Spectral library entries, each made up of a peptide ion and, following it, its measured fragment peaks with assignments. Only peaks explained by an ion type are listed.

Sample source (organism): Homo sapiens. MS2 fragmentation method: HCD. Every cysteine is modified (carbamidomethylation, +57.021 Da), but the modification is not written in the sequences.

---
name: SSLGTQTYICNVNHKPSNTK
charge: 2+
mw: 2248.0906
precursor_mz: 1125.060
mzs: [266.162, 270.144, 428.217, 449.233, 528.279, 546.289, 556.277, 657.328, 674.391, 811.439, 820.390, 925.491, 1029.494, 1138.593, 1280.607, 1281.602, 1298.623, 1411.713, 1574.785, 1675.834, 1703.829]
intensities: [558, 569, 601, 476, 475, 9999, 486, 1189, 3047, 1204, 492, 1566, 472, 671, 488, 1021, 2927, 1916, 1139, 1582, 1861]
assignment: ["int HK", "b3-H2O", "b5-H2O", "y4", "y5-H2O", "y5", "b6-H2O", "b7-H2O", "y6", "y7", "b8-H2O", "y8", "y18-NH3++", "y10", "y11-H2O", "y11-NH3", "y11", "y12", "y13", "y14", "b15"]
ID confidence: very high